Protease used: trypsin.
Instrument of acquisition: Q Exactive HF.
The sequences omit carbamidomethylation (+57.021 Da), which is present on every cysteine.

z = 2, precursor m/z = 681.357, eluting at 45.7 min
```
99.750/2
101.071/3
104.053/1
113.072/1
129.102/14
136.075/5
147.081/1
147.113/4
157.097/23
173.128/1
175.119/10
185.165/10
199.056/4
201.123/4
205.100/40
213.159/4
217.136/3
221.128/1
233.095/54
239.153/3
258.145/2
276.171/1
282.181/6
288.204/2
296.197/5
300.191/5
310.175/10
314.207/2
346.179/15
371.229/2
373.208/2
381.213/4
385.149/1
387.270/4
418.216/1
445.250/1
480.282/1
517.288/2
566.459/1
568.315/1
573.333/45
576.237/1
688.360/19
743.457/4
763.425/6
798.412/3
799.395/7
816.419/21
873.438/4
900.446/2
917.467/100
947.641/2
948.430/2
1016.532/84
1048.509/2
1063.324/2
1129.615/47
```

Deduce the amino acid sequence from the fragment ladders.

Precursor at m/z 681.357 and 2+, hence neutral mass 1360.699 Da.

y series (read from the C-terminus; start 19.018, water plus a proton):
y1 175.119: +156.101 = R
y2 288.204: +113.085 = L/I
y3 387.270: +99.066 = V
y ion 573.333: +186.063 = a gap that may be W, or A + D, or E + G (this step gives no order)
y ion 688.360: +115.027 = D
y ion 816.419: +128.059 = Q
y ion 917.467: +101.048 = T
y ion 1016.532: +99.065 = V
y ion 1129.615: +113.083 = L/I
Last y -> MH+ (whole peptide): 232.09 = a gap that may be M + T (this step gives no order)

b ladder as read from the N-terminus, with a proton (1.007) as the base:
b2 233.095: +232.088 = a gap that may be M + T (this step gives no order)
b3 346.179: +113.084 = L/I
b4 445.250: +99.071 = V

These steps get as far as [232.088]LVTQD[186.063]VLR, leaving the gaps open. L = Leu or Ile.

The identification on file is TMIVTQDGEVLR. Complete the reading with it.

232.088 Da is TM, whose residues add up to 232.088.
186.063 Da is GE, whose residues add up to 186.064.
Whole peptide: calculated 1360.702 Da, measured 1360.699.

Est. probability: 99%
Fragment matches:
y1	175.12
y2	288.20
y3	387.27
y5	573.33
y6	688.36
y7	816.42
y8	917.47
y9	1016.53
y10	1129.62
b2	233.10
b3	346.18
b4	445.25
y7-H2O	798.41
y7-NH3	799.40
y8-NH3	900.45
a2	205.10
internal VT-CO	173.13
internal IV-CO	185.17
internal VT	201.12
internal IV	213.16
internal IVT-H2O	296.20
internal IVT	314.21
immonium Q	101.07
immonium M	104.05